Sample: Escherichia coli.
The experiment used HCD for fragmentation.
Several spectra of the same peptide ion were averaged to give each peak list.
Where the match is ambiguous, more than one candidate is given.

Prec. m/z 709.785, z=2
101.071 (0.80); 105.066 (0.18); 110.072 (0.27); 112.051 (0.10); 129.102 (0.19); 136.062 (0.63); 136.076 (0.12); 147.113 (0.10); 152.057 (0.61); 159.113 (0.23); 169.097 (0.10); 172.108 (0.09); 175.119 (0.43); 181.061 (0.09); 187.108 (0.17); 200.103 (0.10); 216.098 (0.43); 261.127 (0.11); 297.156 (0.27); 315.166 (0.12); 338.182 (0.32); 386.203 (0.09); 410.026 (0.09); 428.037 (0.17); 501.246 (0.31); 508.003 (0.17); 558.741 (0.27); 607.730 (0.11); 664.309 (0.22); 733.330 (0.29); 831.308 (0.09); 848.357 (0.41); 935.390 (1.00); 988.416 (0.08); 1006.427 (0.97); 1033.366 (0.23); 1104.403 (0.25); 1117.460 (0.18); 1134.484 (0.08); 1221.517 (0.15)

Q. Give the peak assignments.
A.
- y1 +R, 175.119
- y2 +Y, 338.182
- y3 +Y, 501.246
- y4 +Y, 664.309
- y5 +S(+79.97), 831.308
- y7 +SD, 1033.366
- y8 +A, 1104.403
- b2 +VS, 187.108
- b3 +Q, 315.166
- b4 +A, 386.203
- y5-H3PO4, 733.330
- y6-H3PO4, 848.357
- y7-H3PO4, 935.390
- y8-H3PO4, 1006.427
- y9-H3PO4, 1134.484
- y9-H2O++, 607.730
- y10-H3PO4, 1221.517
- b2-H2O, 169.097
- b3-H2O, 297.156
- a2, 159.113
- int QA-CO, 172.108
- int QA, 200.103
- int SQ, 216.098
- Imm-Q, 101.071
- Imm-Y, 136.076

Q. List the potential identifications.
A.
  VSQASDS(+79.97)YYYR	secure